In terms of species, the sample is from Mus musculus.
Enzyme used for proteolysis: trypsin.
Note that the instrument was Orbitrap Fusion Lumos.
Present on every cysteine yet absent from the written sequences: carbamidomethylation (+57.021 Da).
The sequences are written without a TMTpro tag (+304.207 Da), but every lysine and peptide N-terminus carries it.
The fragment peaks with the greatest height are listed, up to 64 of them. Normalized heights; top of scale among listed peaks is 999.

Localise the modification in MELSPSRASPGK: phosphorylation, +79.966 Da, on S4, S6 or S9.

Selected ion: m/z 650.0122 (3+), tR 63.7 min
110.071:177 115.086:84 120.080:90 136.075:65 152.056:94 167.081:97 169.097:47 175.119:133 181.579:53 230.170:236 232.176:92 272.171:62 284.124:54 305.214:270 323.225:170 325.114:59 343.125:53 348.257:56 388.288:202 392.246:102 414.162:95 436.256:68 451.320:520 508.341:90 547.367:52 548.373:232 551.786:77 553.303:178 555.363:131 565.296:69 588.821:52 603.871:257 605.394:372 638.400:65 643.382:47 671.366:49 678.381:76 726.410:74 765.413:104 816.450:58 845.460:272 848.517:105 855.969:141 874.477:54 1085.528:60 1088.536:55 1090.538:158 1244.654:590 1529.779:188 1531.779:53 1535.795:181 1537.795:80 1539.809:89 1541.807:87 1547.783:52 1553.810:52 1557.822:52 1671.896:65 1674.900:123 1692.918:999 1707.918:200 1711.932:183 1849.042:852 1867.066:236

The modified residue is S9: MELSPSRAS(+79.97)PGK. S9 fits b7++ at 553.303 and b8++ at 588.821; the alternative, S6, fails to. Ion evidence (b7++ at 553.303, b8++ at 588.821 and b4 at 765.413) fits S9, not S4.

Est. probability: 99%
Fragment assignments: {"305.214": "cleaved tag", "436.256": "b1", "451.320": "y1", "508.341": "y2", "553.303": "b7++", "565.296": "b2", "588.821": "b8++", "605.394": "y3", "643.382": "y10-H3PO4++", "678.381": "b3", "765.413": "b4"}